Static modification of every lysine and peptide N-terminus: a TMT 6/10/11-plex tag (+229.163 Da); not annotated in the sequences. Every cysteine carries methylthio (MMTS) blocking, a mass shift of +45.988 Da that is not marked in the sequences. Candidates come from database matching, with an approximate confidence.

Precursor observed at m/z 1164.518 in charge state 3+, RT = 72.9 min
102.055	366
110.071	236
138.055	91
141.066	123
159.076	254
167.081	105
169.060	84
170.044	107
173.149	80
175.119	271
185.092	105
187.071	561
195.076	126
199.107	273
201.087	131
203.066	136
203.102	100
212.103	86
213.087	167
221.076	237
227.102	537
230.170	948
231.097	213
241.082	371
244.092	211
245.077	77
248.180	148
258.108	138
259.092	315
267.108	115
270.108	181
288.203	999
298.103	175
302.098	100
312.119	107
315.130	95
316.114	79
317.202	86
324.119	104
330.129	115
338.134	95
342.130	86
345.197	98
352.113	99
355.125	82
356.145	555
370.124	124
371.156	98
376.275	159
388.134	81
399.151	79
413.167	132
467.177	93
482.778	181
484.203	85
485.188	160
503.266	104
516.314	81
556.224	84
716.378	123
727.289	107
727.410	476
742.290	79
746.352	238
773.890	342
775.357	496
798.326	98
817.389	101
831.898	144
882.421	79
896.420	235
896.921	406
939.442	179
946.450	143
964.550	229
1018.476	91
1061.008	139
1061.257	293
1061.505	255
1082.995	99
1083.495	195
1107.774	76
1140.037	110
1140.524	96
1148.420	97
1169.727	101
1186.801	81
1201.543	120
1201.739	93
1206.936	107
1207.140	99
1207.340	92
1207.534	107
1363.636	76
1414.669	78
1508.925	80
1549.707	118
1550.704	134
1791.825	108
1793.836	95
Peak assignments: 175.12 is y1, 288.20 is y2, 516.31 is y4, 727.41 is y6, 345.20 is b1, 964.55 is b4, 482.78 is b4(2+), 1549.71 is b9, 775.36 is b9(2+), 831.90 is b10(2+), 1791.83 is b11, 896.42 is b11(2+), 317.20 is a1, 102.06 is imm E, 110.07 is imm H, 230.17 is cleaved tag, 896.92 is b11(2+) 13C, 1550.70 is b9 13C
Interpretation: DKFDSCSFDLEVHES(+79.97)TGTT(+79.97)PNIDIR isolated at M+1 [unlikely, 30%]; alternatively DKFDSCSFDLEVHESTGT(+79.97)T(+79.97)PNIDIR isolated at M+1 [unlikely, 25%]; alternatively DKFDSCSFDLEVHEST(+79.97)GTT(+79.97)PNIDIR isolated at M+1 [unlikely, 15%]; alternatively DKFDSCSFDLEVHES(+79.97)T(+79.97)GTTPNIDIR isolated at M+1 [unlikely, 10%]
Too few site-determining ions to place the modification firmly.
Neutral mass: 3490.532 Da (M+1 peak)

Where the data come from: Sampled organism(s): Mus musculus. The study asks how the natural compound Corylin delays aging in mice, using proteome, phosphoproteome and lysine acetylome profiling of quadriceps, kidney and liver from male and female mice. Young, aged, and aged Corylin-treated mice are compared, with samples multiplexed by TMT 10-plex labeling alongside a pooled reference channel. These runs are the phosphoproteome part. Sample details: strain: C57BL/6J; material: quadriceps muscle; extract: TiO2 phosphopeptide enrichment (acetyl-lysine flow-through); sex: female; mixed groups: young, aged, aged + Corylin, pooled reference. Peptides were produced with trypsin as the protease. Source instrument: Orbitrap Fusion Lumos.